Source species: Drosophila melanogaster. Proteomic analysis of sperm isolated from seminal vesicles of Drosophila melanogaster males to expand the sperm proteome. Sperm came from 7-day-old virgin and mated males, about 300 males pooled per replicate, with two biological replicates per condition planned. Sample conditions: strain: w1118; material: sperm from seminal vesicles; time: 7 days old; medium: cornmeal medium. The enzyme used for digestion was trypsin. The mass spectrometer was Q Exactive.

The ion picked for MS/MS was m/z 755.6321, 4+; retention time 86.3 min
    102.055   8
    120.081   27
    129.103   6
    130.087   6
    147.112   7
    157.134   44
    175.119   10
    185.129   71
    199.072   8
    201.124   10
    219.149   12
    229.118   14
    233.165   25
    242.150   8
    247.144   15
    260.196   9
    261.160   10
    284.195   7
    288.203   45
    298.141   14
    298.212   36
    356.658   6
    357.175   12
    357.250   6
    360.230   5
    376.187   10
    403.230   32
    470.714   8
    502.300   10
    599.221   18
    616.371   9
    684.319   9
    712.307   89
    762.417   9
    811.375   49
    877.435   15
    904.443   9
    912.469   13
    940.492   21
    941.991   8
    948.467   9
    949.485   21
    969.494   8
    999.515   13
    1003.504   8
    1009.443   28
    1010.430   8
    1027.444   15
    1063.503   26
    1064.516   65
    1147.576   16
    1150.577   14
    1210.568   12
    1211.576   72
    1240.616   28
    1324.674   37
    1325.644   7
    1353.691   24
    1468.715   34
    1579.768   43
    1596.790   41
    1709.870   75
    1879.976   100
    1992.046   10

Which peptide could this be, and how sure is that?
HM[+15.9949]EQGIVESIGLIQDIGDVSHENELLK (0.99)

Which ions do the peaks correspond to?
102.055,Imm-E
129.103,y1-H2O
130.087,y1-NH3
147.112,y1
201.124,internal SI
229.118,internal VE
242.150,internal IQ
260.196,y2
284.195,internal IGL
356.658,b6²⁺
357.175,internal IQD
470.714,b8²⁺
599.221,b5
616.371,y5
712.307,b6
811.375,b7
912.469,y25³⁺
940.492,y17²⁺
969.494,y8
1009.443,b9-H2O
1010.430,b9-NH3
1027.444,b9
1240.616,y11
1353.691,y12
1468.715,y13
1579.768,y14-NH3
1596.790,y14
1709.870,y15
1879.976,y17

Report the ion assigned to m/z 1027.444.
m/z 1027.444 corresponds to b9, i.e. the first 9 residues (HMEQGIVES), charge 1+.